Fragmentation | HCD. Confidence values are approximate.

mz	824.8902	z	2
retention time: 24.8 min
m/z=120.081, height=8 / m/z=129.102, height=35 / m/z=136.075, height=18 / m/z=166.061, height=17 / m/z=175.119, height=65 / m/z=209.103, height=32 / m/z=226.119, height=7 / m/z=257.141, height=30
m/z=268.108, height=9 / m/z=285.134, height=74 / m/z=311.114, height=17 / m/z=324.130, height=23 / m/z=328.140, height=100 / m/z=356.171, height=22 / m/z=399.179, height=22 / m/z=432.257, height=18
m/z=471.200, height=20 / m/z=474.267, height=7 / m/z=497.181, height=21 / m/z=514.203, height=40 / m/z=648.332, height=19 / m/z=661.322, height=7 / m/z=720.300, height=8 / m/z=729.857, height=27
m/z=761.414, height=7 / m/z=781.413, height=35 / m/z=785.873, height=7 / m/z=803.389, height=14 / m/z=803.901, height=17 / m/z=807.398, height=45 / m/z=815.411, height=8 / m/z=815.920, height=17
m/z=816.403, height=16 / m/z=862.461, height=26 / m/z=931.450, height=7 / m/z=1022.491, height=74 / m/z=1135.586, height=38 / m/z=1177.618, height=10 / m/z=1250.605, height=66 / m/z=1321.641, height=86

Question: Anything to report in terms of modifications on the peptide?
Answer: Yes, this peptide has carbamylation on the N-terminus and carbamidomethylation on C6.

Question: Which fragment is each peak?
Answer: 175.119: y1, 432.257: y3, 648.332: y5, 761.414: y6, 862.461: y7, 1022.491: y8, 1135.586: y9, 1250.605: y10, 1321.641: y11, 661.322: y11²⁺, 729.857: y12²⁺, 328.140: b2, 399.179: b3, 514.203: b4, 209.103: HA internal, 324.130: HAD internal, 120.081: immonium F

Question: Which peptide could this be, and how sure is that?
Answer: (+43.01)-FHADIC(+57.02)TLSEKER
Match confidence: confident